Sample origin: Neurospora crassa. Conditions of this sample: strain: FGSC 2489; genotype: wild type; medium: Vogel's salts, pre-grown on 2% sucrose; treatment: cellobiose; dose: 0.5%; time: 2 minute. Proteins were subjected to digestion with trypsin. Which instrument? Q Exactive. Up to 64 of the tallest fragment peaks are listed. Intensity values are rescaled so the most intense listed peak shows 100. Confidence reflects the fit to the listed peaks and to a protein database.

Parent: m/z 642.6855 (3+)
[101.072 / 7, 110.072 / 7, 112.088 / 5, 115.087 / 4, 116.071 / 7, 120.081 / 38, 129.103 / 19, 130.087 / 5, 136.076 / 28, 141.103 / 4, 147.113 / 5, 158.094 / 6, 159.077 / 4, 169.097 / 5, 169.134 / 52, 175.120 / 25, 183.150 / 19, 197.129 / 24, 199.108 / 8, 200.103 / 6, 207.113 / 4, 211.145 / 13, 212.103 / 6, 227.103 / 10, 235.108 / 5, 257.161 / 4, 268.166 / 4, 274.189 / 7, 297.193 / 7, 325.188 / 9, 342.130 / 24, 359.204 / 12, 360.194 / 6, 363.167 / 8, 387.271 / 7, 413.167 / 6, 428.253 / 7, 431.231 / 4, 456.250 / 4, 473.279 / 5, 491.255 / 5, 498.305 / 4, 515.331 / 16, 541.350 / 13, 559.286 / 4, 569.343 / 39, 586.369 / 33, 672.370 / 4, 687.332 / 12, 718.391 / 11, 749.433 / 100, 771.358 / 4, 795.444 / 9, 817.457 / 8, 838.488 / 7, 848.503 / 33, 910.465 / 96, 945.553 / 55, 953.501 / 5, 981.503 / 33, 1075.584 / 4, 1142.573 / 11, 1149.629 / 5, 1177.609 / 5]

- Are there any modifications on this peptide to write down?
  None.

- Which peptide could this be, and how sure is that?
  {"TTRPLPEDAPVYAQIVR": "99%"}

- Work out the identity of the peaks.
  imm(Q) 101.07; imm(R-NH3) 112.09; imm(Y) 136.08; int(AP-CO) 141.10; y1-NH3+ 158.09; int(AP) 169.10; int(PV-CO) 169.13; y1+ 175.12; int(PL-CO) 183.15; int(PV) 197.13; int(PE-CO) 199.11; int(AQ) 200.10; int(YA-CO) 207.11; int(PL) 211.15; int(PE) 227.10; int(YA) 235.11; y2-NH3+ 257.16; int(APV) 268.17; y2+ 274.19; b6-NH3++ 325.19; int(PED) 342.13; b3+ 359.20; int(PVY) 360.19; int(YAQ) 363.17; y3+ 387.27; int(PEDA) 413.17; int(APVY) 431.23; y8++ 473.28; b9++ 491.26; y4-NH3+ 498.31; y4+ 515.33; a5+ 541.35; int(PVYAQ) 559.29; b5+ 569.34; y5+ 586.37; int(PVYAQI) 672.37; y6+ 749.43; b7+ 795.44; y7+ 848.50; b8+ 910.47; y8+ 945.55; b9+ 981.50; a11+ 1149.63; b11+ 1177.61

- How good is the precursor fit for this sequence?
  Computed m/z 642.6863, giving -1.2 ppm error.